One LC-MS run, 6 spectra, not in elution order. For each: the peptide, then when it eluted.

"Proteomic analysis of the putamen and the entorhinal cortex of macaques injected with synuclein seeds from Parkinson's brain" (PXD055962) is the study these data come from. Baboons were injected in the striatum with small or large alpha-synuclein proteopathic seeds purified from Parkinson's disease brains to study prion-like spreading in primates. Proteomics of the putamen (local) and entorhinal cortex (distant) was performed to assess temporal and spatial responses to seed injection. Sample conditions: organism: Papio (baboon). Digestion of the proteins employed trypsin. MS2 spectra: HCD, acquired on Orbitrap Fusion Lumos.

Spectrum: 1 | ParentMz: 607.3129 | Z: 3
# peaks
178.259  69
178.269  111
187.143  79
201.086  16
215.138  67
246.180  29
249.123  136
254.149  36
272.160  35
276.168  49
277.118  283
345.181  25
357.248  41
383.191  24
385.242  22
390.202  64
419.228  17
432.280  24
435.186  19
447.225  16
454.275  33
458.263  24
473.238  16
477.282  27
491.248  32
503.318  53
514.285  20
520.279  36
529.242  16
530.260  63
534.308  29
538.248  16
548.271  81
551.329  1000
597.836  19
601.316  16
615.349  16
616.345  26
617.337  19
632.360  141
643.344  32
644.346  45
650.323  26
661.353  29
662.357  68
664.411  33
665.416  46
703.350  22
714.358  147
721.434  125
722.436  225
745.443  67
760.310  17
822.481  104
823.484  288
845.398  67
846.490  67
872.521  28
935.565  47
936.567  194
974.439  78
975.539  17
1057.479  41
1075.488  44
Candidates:
1. TIRPMDMETIEASVVK - 0.99
Annotated peaks:
714.358: b6
632.360: y6
187.143: a2
974.439: b8
845.398: b7
215.138: b2
745.443: y7
846.490: y8
503.318: y5
1075.488: b9
1057.479: b9-18
246.180: y2
432.280: y4
975.539: y9
529.242: b9-18^2+
538.248: b9^2+
Elution time: 57.7 minutes

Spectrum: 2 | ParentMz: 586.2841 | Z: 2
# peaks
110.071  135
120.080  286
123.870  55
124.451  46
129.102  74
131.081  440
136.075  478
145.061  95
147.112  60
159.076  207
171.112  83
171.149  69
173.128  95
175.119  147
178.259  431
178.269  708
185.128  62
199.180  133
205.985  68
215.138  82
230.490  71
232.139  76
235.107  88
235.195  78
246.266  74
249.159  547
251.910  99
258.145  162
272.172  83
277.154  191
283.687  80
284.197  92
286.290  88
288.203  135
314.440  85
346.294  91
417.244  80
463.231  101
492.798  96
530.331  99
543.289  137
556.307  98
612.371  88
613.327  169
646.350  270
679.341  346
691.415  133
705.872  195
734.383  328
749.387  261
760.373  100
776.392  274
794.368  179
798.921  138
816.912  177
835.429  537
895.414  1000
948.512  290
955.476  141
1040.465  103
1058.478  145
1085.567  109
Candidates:
1. LYTDFDEIR - 0.99
Annotated peaks:
895.414: y7
249.159: a2
136.075: Y immonium
679.341: y5
120.080: F immonium
277.154: b2
794.368: y6
175.119: y1
1058.478: y8
288.203: y2
1040.465: y8-18
417.244: y3
Elution time: 52.1 minutes

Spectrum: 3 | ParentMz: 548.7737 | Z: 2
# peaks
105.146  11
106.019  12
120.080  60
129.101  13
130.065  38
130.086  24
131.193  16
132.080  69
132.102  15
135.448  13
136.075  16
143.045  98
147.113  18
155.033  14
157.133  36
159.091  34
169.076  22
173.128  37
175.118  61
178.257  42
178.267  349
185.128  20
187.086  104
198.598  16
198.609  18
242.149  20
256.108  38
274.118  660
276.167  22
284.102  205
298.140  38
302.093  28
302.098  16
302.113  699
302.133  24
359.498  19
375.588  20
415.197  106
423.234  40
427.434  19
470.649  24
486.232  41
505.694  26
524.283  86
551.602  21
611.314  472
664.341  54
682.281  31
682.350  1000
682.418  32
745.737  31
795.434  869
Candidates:
1. DWLASTFTR - 0.99
Annotated peaks:
682.350: y6
795.434: y7
302.113: b2
274.118: a2
611.314: y5
284.102: b2-18
415.197: b3
524.283: y4
175.118: y1
120.080: F immonium
664.341: y6-18
486.232: b4
423.234: y3
157.133: internal-LA-28
159.091: W immonium
276.167: y2
185.128: internal-LA
Elution time: 63.2 minutes

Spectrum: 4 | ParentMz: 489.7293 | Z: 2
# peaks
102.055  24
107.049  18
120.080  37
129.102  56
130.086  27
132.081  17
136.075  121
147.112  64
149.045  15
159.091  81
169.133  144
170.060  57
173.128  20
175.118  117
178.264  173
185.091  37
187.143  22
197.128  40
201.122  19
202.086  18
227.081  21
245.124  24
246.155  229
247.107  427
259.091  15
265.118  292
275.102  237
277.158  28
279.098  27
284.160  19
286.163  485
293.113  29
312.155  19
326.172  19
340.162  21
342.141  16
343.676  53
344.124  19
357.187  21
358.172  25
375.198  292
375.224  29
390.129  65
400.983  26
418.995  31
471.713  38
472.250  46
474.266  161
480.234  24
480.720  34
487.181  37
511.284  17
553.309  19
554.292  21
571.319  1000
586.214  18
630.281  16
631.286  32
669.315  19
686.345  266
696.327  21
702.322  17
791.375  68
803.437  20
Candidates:
1. EYDPVEAR - 0.99
Annotated peaks:
571.319: y5
286.163: y5^2+
265.118: a2
375.198: y3
686.345: y6
275.102: b2-18
246.155: y2
474.266: y4
169.133: internal-PV-28
136.075: Y immonium
175.118: y1
390.129: b3-18
343.676: y6^2+
197.128: internal-PV
487.181: b4-18
480.720: p-18^2+
293.113: b2
277.158: y5-18^2+
279.098: internal-YD
358.172: y3-17
102.055: a1
554.292: y5-17
357.187: y3-18
326.172: internal-PVE
553.309: y5-18
669.315: y6-17
312.155: internal-DPV
Elution time: 28.4 minutes

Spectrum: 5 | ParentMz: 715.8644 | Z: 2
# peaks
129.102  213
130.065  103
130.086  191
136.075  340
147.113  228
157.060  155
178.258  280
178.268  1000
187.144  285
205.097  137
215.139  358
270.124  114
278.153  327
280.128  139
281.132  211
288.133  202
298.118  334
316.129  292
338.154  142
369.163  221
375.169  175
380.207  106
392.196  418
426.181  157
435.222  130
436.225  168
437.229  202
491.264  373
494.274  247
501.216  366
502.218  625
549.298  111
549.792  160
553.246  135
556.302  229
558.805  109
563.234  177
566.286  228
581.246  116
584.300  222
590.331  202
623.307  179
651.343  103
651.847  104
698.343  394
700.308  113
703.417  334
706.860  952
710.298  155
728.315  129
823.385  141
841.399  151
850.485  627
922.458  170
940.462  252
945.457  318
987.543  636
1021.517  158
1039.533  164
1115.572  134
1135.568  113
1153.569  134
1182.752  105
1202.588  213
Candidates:
1. EWQHFLVVNMK - 0.99
Annotated peaks:
706.860: p-18^2+
987.543: y8
850.485: y7
392.196: y3
491.264: y4
298.118: b2-18
703.417: y6
278.153: y2
316.129: b2
940.462: b7
494.274: y8^2+
147.113: y1
129.102: y1-18
288.133: a2
590.331: y5
130.086: y1-17
563.234: b4-18
375.169: y3-17
922.458: b7-18
1039.533: b8
549.792: y9-17^2+
1021.517: b8-18
426.181: b3-18
710.298: b5-18
841.399: b6
823.385: b6-18
1153.569: b9
728.315: b5
581.246: b4
1135.568: b9-18
651.847: y10^2+ 13C
651.343: y10^2+
Elution time: 56.0 minutes

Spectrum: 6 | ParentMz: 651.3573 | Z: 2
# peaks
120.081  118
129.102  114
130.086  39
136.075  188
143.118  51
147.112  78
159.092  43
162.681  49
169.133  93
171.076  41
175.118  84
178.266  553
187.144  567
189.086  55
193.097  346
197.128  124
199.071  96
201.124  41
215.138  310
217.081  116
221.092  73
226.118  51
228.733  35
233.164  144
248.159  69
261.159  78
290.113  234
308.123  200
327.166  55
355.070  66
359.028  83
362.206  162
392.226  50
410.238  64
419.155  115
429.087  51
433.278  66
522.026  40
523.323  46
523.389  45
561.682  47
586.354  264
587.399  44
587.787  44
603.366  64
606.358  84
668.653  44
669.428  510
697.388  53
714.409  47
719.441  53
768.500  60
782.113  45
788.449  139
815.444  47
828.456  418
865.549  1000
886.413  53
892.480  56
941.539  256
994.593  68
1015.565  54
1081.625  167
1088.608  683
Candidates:
1. GYSEPVPQAILK - 0.99
Annotated peaks:
865.549: y8
669.428: y6
193.097: a2
290.113: b3-18
308.123: b3
136.075: Y immonium
1081.625: y10
419.155: b4-18
129.102: y1-18
606.358: internal-PVPQAI
147.112: y1
221.092: b2
994.593: y9
433.278: y8^2+
410.238: internal-PQAI
768.500: y7
523.323: internal-PQAIL
130.086: y1-17
Further peaks fit a co-eluting peptide: TIFINQPQLTK/2 at m/z 651.87, with b2 215.138, y2 248.159, b3 362.206, y5 586.354, y6 714.409, y7 828.456, y8 941.539, y9 1088.608
Elution time: 49.7 minutes